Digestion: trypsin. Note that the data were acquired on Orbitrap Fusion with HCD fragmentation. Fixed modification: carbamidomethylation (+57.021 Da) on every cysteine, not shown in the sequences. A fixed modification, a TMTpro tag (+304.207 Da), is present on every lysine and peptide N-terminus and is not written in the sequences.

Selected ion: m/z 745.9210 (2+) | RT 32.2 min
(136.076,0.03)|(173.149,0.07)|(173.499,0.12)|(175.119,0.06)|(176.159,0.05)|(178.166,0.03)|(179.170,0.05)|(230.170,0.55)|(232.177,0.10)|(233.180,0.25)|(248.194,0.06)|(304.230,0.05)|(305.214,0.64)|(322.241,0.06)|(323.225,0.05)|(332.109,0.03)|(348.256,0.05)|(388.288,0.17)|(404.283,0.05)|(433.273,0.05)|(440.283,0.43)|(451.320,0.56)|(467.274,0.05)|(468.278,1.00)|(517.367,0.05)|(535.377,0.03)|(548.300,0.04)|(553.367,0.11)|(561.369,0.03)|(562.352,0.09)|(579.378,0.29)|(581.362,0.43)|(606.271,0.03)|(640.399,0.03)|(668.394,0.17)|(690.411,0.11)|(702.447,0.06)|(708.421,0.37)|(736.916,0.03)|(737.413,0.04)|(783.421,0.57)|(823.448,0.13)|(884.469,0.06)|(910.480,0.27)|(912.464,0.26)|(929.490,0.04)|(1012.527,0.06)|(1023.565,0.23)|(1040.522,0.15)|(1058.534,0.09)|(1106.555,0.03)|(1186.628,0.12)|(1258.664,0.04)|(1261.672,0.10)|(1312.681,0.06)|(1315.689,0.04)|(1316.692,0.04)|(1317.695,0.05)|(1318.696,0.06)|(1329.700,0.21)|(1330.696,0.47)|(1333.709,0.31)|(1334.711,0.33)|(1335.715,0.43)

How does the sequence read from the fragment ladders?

At charge 2+, a precursor m/z of 745.9210 gives a neutral mass of 1489.827 Da.

y series, read from the C-terminus, beginning at water plus a proton (19.018):
y1 451.320: +432.302 = K(+304.21)
y2 579.378: +128.058 = Q
y3 708.421: +129.043 = E
y4 823.448: +115.027 = D
y5 910.480: +87.032 = S
y6 1023.565: +113.085 = L/I
From the final y ion to the whole peptide (MH+): 467.27 = Y with the terminal +304.21

b series from the N-terminal end, starting value H+ (1.007):
b1 468.278: +467.271 = Y with the terminal +304.21
b2 581.362: +113.084 = L/I
b3 668.394: +87.032 = S
b4 783.421: +115.027 = D
b5 912.464: +129.043 = E
b6 1040.522: +128.058 = Q
The whole peptide (MH+ - H2O) lies 432.30 above the last b ion, matching K(+304.21)

YLSDEQK, calculated mass 1489.827 Da, is the peptide that was matched. The mass differences alone cannot distinguish L from I.

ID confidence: 0.99
Assigned peaks:
- b1, 468.28
- tag ion, 305.21
- b4, 783.42
- y1, 451.32
- a1, 440.28
- b2, 581.36
- y3, 708.42
- y2, 579.38
- y5, 910.48
- b5, 912.46
- y6, 1023.57
- b3, 668.39
- b6, 1040.52
- y4, 823.45
- a2, 553.37
- y3-H2O, 690.41
- y2-NH3, 562.35
- a5, 884.47
- a6, 1012.53
- parent-NH3++, 737.41
- y2-H2O, 561.37
- imm Y, 136.08
- parent-H2O++, 736.92
- a3, 640.40
- int. SDE, 332.11